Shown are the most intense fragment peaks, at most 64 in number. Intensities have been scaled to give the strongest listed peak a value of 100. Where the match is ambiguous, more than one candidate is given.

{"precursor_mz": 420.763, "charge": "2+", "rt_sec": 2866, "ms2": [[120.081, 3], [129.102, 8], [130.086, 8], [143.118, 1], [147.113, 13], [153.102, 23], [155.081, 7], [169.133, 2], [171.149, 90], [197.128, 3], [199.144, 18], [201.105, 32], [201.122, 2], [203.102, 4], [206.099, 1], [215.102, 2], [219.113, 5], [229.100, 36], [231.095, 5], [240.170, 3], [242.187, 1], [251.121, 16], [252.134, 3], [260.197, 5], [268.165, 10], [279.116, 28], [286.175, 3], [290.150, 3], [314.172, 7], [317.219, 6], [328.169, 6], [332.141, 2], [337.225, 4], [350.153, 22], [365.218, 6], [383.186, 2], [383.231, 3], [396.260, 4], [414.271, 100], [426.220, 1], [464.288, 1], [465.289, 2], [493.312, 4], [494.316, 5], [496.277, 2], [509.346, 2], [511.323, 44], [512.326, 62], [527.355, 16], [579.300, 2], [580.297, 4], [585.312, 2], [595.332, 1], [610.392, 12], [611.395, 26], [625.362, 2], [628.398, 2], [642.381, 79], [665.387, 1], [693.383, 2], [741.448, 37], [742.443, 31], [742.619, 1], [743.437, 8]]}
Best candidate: VVDIPGLK
Assignment confidence: secure
Theoretical neutral mass: 839.5117 Da
Intensity explained: 49%
Bond coverage: 7 of 7
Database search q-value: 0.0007
Neutral mass: 839.511 Da
Residues whose order the peaks leave open: none
Matched peaks: 129.10 (y1-H2O), 130.09 (y1-NH3), 147.11 (y1), 155.08 (int. PG), 171.15 (a2), 199.14 (b2), 215.10 (int. VD), 242.19 (y2-H2O), 260.20 (y2), 268.17 (int. IPG), 286.18 (a3), 314.17 (b3), 317.22 (y3), 396.26 (y4-H2O), 414.27 (y4), 527.36 (y5), 642.38 (y6), 741.45 (y7)

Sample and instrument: The sample comes from Rattus norvegicus. The study profiles the proteins in two decellularized rat-derived scaffolds to judge their capacity to induce vascular regeneration as vascular grafts. It compares a decellularized polycaprolactone fiber skeleton reinforced biotube with decellularized thoracic artery using label-free proteomics. Conditions of this sample: material: decellularized polycaprolactone fiber reinforced biotube. Proteolysis was carried out with trypsin. Mass spectrometer: Orbitrap Fusion. Fragmentation method: HCD.